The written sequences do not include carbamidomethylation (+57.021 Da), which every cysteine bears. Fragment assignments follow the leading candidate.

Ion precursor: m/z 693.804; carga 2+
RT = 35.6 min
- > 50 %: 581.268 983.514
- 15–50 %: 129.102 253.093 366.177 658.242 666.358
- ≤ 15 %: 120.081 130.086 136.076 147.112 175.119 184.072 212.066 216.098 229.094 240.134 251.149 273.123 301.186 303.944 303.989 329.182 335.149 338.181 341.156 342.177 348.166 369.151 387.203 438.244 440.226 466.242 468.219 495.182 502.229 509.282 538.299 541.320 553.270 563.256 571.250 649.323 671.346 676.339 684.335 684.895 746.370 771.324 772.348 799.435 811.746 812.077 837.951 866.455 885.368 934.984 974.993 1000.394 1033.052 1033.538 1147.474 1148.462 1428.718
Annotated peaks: 658.242: y4, 495.182: y3, 175.119: y1, 771.324: y5, 120.081: imm F, 885.368: y6, 502.229: b4, 1000.394: y7, 240.134: b2, 136.076: imm Y, 1147.474: y8, 387.203: b3, 335.149: y2
Interpretation: (-17.03)-QKFDNLYCCR
Estimated confidence: 0.99
Modifications: cyclisation to pyroglutamate on the N-terminus
Matched intensity: 18%
Cleavages seen: 8 of 9
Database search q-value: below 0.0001
Observed mass: 1385.593 Da

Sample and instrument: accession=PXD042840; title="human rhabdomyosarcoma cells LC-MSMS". Sample source (organism): Homo sapiens. Digestion enzyme: trypsin. Fragmentation: HCD; instrument: Q Exactive HF.